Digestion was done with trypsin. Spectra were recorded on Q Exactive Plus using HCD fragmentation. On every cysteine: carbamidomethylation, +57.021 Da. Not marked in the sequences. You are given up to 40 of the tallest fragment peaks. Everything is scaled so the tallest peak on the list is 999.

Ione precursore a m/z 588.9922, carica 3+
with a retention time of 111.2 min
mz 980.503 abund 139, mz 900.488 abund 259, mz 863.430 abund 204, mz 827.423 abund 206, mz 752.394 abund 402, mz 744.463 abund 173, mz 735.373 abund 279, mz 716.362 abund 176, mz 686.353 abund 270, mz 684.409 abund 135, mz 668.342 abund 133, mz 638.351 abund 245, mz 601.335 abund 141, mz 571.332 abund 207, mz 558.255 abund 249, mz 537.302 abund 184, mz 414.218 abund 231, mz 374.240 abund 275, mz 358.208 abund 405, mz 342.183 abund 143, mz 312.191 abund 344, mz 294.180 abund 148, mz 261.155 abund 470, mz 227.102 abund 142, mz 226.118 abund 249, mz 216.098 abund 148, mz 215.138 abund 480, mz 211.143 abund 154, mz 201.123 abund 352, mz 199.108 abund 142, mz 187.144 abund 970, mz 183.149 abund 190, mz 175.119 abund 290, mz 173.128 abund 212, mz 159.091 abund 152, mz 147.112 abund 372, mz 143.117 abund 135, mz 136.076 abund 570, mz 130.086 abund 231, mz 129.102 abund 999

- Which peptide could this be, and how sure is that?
  TIKPMLTDLNTYLNK (0.99)

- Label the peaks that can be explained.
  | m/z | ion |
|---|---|
| 129.10 | y1-H2O+ |
| 130.09 | y1-NH3+ |
| 136.08 | Y immonium |
| 147.11 | y1+ |
| 187.14 | a2+ |
| 215.14 | b2+ |
| 216.10 | internal NT |
| 261.16 | y2+ |
| 342.18 | internal PML |
| 374.24 | y3+ |
| 537.30 | y4+ |
| 558.26 | internal PMLTD |
| 571.33 | b5+ |
| 638.35 | y5+ |
| 684.41 | b6+ |
| 735.37 | y6-NH3+ |
| 752.39 | y6+ |
| 900.49 | b8+ |
| 980.50 | y8+ |

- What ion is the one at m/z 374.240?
  You are looking at y3+ at m/z 374.240, which corresponds to the last 3 residues (LNK), charge 1+.